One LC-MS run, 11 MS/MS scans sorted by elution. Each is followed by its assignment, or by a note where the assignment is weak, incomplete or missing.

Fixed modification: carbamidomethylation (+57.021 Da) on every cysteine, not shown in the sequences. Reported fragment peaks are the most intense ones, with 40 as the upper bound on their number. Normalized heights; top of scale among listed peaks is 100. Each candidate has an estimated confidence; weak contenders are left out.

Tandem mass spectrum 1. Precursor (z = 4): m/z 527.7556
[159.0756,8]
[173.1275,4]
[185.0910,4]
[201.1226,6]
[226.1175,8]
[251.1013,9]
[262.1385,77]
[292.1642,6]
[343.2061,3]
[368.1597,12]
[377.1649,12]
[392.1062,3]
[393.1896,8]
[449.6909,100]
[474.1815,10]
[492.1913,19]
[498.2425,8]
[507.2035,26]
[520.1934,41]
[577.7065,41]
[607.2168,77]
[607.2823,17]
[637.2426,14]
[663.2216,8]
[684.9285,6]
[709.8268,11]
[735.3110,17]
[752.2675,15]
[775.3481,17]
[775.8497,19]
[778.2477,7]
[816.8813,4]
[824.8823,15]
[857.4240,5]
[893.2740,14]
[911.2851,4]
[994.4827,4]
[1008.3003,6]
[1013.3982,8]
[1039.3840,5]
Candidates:
1. TGTTVVMATHDHHIVDSMR, fairly confident, 90%
Matched intensity: 15% | Organism: Mycolicibacterium smegmatis | Residues the ladder does not order: T1-G2, T3-V5, A8-D11, H13-I14, V15-D16, S17-R19
Explained peaks:
[159.0756,8] b2
[173.1275,4] ?
[185.0910,4] ?
[201.1226,6] ?
[226.1175,8] ?
[251.1013,9] ?
[262.1385,77] ?
[292.1642,6] ?
[343.2061,3] ?
[368.1597,12] ?
[377.1649,12] ?
[392.1062,3] ?
[393.1896,8] y3
[449.6909,100] ?
[474.1815,10] ?
[492.1913,19] ?
[498.2425,8] ?
[507.2035,26] ?
[520.1934,41] ?
[577.7065,41] ?
[607.2168,77] ?
[607.2823,17] y5
[637.2426,14] ?
[663.2216,8] ?
[684.9285,6] ?
[709.8268,11] y12++
[735.3110,17] ?
[752.2675,15] ?
[775.3481,17] y13++
[775.8497,19] y13++ M+1
[778.2477,7] ?
[816.8813,4] ?
[824.8823,15] y14++
[857.4240,5] y7
[893.2740,14] ?
[911.2851,4] ?
[994.4827,4] y8
[1008.3003,6] ?
[1013.3982,8] ?
[1039.3840,5] ?

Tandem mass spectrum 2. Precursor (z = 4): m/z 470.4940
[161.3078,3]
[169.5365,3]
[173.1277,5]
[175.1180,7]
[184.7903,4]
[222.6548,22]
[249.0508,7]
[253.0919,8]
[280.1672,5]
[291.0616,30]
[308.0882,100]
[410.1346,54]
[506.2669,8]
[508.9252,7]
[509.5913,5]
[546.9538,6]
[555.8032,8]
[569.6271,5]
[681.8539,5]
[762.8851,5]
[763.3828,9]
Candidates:
1. GPSLYNHVHSLDDLRR, fairly confident, 90%
Matched intensity: 20% | Organism: Mycolicibacterium smegmatis | Residues the ladder does not order: G1-L4, Y5-H7, H9-D12, L14-R15
Explained peaks:
[161.3078,3] ?
[169.5365,3] ?
[173.1277,5] ?
[175.1180,7] y1
[184.7903,4] ?
[222.6548,22] y3++
[249.0508,7] ?
[253.0919,8] ?
[280.1672,5] y4++
[291.0616,30] ?
[308.0882,100] ?
[410.1346,54] ?
[506.2669,8] y8++
[508.9252,7] y12+++
[509.5913,5] ?
[546.9538,6] ?
[555.8032,8] y9++
[569.6271,5] ?
[681.8539,5] ?
[762.8851,5] y12++
[763.3828,9] ?

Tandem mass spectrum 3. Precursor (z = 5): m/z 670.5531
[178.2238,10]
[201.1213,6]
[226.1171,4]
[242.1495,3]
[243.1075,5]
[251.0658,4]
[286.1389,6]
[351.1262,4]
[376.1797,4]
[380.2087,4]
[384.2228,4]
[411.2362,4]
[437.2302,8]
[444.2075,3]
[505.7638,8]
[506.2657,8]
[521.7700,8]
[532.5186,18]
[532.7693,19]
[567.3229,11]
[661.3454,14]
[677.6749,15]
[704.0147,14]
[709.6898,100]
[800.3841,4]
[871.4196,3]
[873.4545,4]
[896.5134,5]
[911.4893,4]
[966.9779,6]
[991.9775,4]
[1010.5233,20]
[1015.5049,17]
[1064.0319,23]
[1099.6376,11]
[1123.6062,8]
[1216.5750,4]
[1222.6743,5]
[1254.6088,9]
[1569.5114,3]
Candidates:
1. KQGPGVVTAGDIVPPAGVTVHNPDMHIATLNDK, fairly confident, 90%
Matched intensity: 66% | Organism: Mycolicibacterium smegmatis | Residues the ladder does not order: K1-P4, G5-V6, V7-T8, A9-D11, A16-N22, P23-D24, H26-I27, A28-L30, N31-K33
Explained peaks:
[178.2238,10] ?
[201.1213,6] int. VT
[226.1171,4] b5-NH3++
[242.1495,3] ?
[243.1075,5] ?
[251.0658,4] ?
[286.1389,6] int. GDI
[351.1262,4] ?
[376.1797,4] y3
[380.2087,4] ?
[384.2228,4] b8++
[411.2362,4] b4
[437.2302,8] ?
[444.2075,3] int. TLND
[505.7638,8] b11++
[506.2657,8] b11++ M+1
[521.7700,8] y9++
[532.5186,18] ?
[532.7693,19] ?
[567.3229,11] b6
[661.3454,14] y6
[677.6749,15] ?
[704.0147,14] ?
[709.6898,100] y20+++
[800.3841,4] ?
[871.4196,3] ?
[873.4545,4] ?
[896.5134,5] ?
[911.4893,4] y8
[966.9779,6] y18++
[991.9775,4] ?
[1010.5233,20] b11
[1015.5049,17] y19++
[1064.0319,23] y20++
[1099.6376,11] ?
[1123.6062,8] b12
[1216.5750,4] ?
[1222.6743,5] b13
[1254.6088,9] y11
[1569.5114,3] ?

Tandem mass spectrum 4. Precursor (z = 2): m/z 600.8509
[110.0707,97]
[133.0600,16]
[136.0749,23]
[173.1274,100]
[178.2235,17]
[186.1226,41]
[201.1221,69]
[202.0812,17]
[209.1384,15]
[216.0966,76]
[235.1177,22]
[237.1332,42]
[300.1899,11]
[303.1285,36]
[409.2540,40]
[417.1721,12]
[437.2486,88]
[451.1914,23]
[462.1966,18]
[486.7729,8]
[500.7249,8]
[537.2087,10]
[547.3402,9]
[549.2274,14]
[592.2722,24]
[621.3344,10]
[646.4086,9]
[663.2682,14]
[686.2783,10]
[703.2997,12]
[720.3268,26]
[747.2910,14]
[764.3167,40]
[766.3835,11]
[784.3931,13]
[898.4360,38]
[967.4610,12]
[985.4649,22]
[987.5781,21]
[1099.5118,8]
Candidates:
1. NVGANVVSSLIK, fairly confident, 90%
Matched intensity: 7% | Organism: Mycolicibacterium smegmatis | Residues the ladder does not order: N1-V2, G3-V6, S8-K12
Explained peaks:
[110.0707,97] ?
[133.0600,16] ?
[136.0749,23] ?
[173.1274,100] ?
[178.2235,17] ?
[186.1226,41] a2
[201.1221,69] ?
[202.0812,17] ?
[209.1384,15] ?
[216.0966,76] ?
[235.1177,22] ?
[237.1332,42] ?
[300.1899,11] ?
[303.1285,36] ?
[409.2540,40] ?
[417.1721,12] ?
[437.2486,88] ?
[451.1914,23] ?
[462.1966,18] ?
[486.7729,8] ?
[500.7249,8] ?
[537.2087,10] ?
[547.3402,9] y5
[549.2274,14] ?
[592.2722,24] ?
[621.3344,10] ?
[646.4086,9] y6
[663.2682,14] ?
[686.2783,10] ?
[703.2997,12] ?
[720.3268,26] ?
[747.2910,14] ?
[764.3167,40] ?
[766.3835,11] ?
[784.3931,13] ?
[898.4360,38] ?
[967.4610,12] ?
[985.4649,22] ?
[987.5781,21] y10
[1099.5118,8] ?

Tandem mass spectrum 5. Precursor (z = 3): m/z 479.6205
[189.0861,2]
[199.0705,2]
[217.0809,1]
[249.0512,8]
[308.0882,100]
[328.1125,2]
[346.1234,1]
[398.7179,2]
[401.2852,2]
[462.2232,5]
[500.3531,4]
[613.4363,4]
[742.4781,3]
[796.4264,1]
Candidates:
1. LTVLTIPGQVNGPK, tentative, 60%
Explained peaks:
[189.0861,2] ?
[199.0705,2] ?
[217.0809,1] ?
[249.0512,8] ?
[308.0882,100] ?
[328.1125,2] ?
[346.1234,1] ?
[398.7179,2] y8++
[401.2852,2] ?
[462.2232,5] ?
[500.3531,4] ?
[613.4363,4] ?
[742.4781,3] ?
[796.4264,1] y8

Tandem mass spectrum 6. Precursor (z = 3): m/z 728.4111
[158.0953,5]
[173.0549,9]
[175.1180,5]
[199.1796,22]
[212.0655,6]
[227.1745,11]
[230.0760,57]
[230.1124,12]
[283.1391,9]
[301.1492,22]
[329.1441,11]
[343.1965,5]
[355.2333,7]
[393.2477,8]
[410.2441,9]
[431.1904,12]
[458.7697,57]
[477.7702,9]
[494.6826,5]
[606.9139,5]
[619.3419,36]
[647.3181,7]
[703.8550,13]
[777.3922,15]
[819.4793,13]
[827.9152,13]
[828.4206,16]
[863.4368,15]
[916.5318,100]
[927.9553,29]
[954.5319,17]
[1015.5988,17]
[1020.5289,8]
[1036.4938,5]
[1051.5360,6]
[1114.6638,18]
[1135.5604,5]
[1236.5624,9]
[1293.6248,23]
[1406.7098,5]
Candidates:
1. IIQAVEDNSVVVPPLTHVPR, fairly confident, 90%
Matched intensity: 45% | Organism: Mycolicibacterium smegmatis | Residues the ladder does not order: A4-V10, P14-P19
Explained peaks:
[158.0953,5] ?
[173.0549,9] ?
[175.1180,5] y1
[199.1796,22] a2
[212.0655,6] ?
[227.1745,11] b2
[230.0760,57] ?
[230.1124,12] ?
[283.1391,9] int. NSV-H2O
[301.1492,22] int. NSV
[329.1441,11] ?
[343.1965,5] ?
[355.2333,7] b3
[393.2477,8] ?
[410.2441,9] y7++
[431.1904,12] ?
[458.7697,57] y8++
[477.7702,9] ?
[494.6826,5] ?
[606.9139,5] ?
[619.3419,36] ?
[647.3181,7] ?
[703.8550,13] ?
[777.3922,15] ?
[819.4793,13] y7
[827.9152,13] ?
[828.4206,16] ?
[863.4368,15] ?
[916.5318,100] y8
[927.9553,29] ?
[954.5319,17] ?
[1015.5988,17] y9
[1020.5289,8] ?
[1036.4938,5] ?
[1051.5360,6] b10-H2O
[1114.6638,18] y10
[1135.5604,5] ?
[1236.5624,9] ?
[1293.6248,23] ?
[1406.7098,5] ?
Another precursor seems to contribute: DGGVEATFISADGTKDPEFVK, charge 3, m/z 728.35; its peaks: 173.05 [b2], 230.08 [b3], 329.14 [b4], 393.25 [y3], 619.34 [y5], 1020.53 [y9], 1135.56 [y10], 1293.62 [y12], 1406.71 [y13]

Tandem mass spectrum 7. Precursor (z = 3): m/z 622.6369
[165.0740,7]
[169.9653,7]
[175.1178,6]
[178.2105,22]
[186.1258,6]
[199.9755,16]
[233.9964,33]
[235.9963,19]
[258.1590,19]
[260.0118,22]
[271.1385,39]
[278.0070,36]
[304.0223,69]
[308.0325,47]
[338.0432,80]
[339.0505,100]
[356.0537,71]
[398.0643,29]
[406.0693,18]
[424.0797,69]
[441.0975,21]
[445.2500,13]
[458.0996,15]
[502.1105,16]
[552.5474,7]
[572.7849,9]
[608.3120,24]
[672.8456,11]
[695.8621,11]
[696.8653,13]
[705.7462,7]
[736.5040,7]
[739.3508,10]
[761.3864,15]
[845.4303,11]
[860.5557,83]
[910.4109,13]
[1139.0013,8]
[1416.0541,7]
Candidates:
1. WVAIDNGSLNGMYVNGR, fairly confident, 90%
Matched intensity: 8% | Residues the ladder does not order: W1-L9, N10-G11, V14-G16
Explained peaks:
[165.0740,7] ?
[169.9653,7] ?
[175.1178,6] y1
[178.2105,22] ?
[186.1258,6] ?
[199.9755,16] ?
[233.9964,33] ?
[235.9963,19] ?
[258.1590,19] a2
[260.0118,22] ?
[271.1385,39] ?
[278.0070,36] ?
[304.0223,69] ?
[308.0325,47] ?
[338.0432,80] ?
[339.0505,100] ?
[356.0537,71] ?
[398.0643,29] ?
[406.0693,18] ?
[424.0797,69] ?
[441.0975,21] ?
[445.2500,13] y4
[458.0996,15] ?
[502.1105,16] ?
[552.5474,7] ?
[572.7849,9] ?
[608.3120,24] y5
[672.8456,11] ?
[695.8621,11] ?
[696.8653,13] ?
[705.7462,7] ?
[736.5040,7] ?
[739.3508,10] y6
[761.3864,15] ?
[845.4303,11] ?
[860.5557,83] ?
[910.4109,13] y8
[1139.0013,8] ?
[1416.0541,7] ?

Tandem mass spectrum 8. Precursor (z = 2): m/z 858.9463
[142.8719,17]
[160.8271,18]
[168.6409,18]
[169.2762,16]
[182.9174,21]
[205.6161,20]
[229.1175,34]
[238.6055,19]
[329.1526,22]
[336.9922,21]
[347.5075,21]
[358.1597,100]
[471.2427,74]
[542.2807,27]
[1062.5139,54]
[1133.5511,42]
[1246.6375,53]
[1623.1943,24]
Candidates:
1. IDEIIASMNQVAEGVK, fairly confident, 90%
Matched intensity: 59% | Organism: Mycolicibacterium smegmatis | Residues the ladder does not order: I1-D2, S7-K16
Explained peaks:
[142.8719,17] ?
[160.8271,18] ?
[168.6409,18] ?
[169.2762,16] ?
[182.9174,21] ?
[205.6161,20] ?
[229.1175,34] b2
[238.6055,19] ?
[329.1526,22] ?
[336.9922,21] ?
[347.5075,21] ?
[358.1597,100] b3
[471.2427,74] b4
[542.2807,27] ?
[1062.5139,54] y10
[1133.5511,42] y11
[1246.6375,53] y12
[1623.1943,24] ?

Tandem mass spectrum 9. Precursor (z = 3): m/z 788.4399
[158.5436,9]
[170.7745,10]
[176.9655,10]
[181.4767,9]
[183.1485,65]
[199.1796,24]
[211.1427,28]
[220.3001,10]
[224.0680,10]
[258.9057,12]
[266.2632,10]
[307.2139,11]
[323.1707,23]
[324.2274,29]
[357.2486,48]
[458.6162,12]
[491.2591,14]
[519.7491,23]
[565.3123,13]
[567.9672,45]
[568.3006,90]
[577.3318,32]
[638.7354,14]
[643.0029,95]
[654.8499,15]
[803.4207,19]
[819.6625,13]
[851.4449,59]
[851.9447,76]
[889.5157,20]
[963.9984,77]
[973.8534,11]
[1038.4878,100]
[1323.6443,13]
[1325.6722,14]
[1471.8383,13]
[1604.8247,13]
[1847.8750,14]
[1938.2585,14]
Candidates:
1. LIPIPGAPPALTAIPHGCPFAPR, fairly confident, 90%
Matched intensity: 40% | Organism: Mycolicibacterium smegmatis | Residues the ladder does not order: L1-P3, P5-A7, P9-L11, T12-I14, P15-R23
Explained peaks:
[158.5436,9] ?
[170.7745,10] ?
[176.9655,10] ?
[181.4767,9] ?
[183.1485,65] ?
[199.1796,24] a2
[211.1427,28] ?
[220.3001,10] ?
[224.0680,10] ?
[258.9057,12] ?
[266.2632,10] ?
[307.2139,11] ?
[323.1707,23] int. PGAP
[324.2274,29] b3
[357.2486,48] ?
[458.6162,12] ?
[491.2591,14] int. PGAPPA
[519.7491,23] y9++
[565.3123,13] ?
[567.9672,45] ?
[568.3006,90] ?
[577.3318,32] ?
[638.7354,14] ?
[643.0029,95] ?
[654.8499,15] ?
[803.4207,19] ?
[819.6625,13] ?
[851.4449,59] y16++
[851.9447,76] y16++ M+1
[889.5157,20] ?
[963.9984,77] y19++
[973.8534,11] ?
[1038.4878,100] y9
[1323.6443,13] y12
[1325.6722,14] ?
[1471.8383,13] ?
[1604.8247,13] y15
[1847.8750,14] ?
[1938.2585,14] ?

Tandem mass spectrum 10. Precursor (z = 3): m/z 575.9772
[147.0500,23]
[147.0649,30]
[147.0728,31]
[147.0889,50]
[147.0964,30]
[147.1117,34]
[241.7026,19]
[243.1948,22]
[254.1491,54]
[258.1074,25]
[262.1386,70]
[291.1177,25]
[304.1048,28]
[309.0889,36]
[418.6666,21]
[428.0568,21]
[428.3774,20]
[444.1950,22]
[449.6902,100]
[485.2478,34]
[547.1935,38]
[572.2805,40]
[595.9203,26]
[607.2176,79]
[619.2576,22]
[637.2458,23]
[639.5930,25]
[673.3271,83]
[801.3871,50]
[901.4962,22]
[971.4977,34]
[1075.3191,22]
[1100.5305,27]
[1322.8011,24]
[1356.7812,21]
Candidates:
1. ATVVALAEGLQTSFYR, fairly confident, 90%
Matched intensity: 28% | Organism: Mycolicibacterium smegmatis | Residues the ladder does not order: A1-A7, G9-L10, F14-R16
Explained peaks:
[147.0500,23] ?
[147.0649,30] ?
[147.0728,31] ?
[147.0889,50] ?
[147.0964,30] ?
[147.1117,34] ?
[241.7026,19] ?
[243.1948,22] ?
[254.1491,54] b3-H2O
[258.1074,25] int. AEG
[262.1386,70] ?
[291.1177,25] ?
[304.1048,28] ?
[309.0889,36] ?
[418.6666,21] ?
[428.0568,21] ?
[428.3774,20] ?
[444.1950,22] ?
[449.6902,100] ?
[485.2478,34] y3
[547.1935,38] ?
[572.2805,40] y4
[595.9203,26] ?
[607.2176,79] ?
[619.2576,22] ?
[637.2458,23] ?
[639.5930,25] ?
[673.3271,83] y5
[801.3871,50] y6
[901.4962,22] ?
[971.4977,34] y8
[1075.3191,22] ?
[1100.5305,27] y9
[1322.8011,24] ?
[1356.7812,21] ?

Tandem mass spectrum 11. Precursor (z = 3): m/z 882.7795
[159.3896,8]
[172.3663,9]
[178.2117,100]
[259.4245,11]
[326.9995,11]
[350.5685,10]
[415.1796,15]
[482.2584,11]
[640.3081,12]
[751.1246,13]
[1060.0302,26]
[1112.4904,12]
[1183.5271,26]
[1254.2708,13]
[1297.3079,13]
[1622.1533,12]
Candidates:
1. IEDGIPVLLVDEAVAIEDDAEHQR, tentative, 60%
Explained peaks:
[159.3896,8] ?
[172.3663,9] ?
[178.2117,100] ?
[259.4245,11] ?
[326.9995,11] ?
[350.5685,10] ?
[415.1796,15] b4
[482.2584,11] ?
[640.3081,12] y5
[751.1246,13] ?
[1060.0302,26] y19++
[1112.4904,12] y9
[1183.5271,26] y10
[1254.2708,13] ?
[1297.3079,13] ?
[1622.1533,12] ?

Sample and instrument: The sample was obtained from Mycolicibacterium smegmatis. Conditions of this sample: material: cells; genotype: CarD-FLAG; treatment: anhydrotetracycline induction; dose: 1 ng/mL anhydrotetracycline; time: stationary phase (24 h); medium: Middlebrook 7H9 with 0.2% glycerol and 0.05% Tween 80; extract: anti-FLAG immunoprecipitation eluate. Peptides were generated by digestion with trypsin. The instrument was Orbitrap Fusion Lumos, and the fragmentation method was HCD.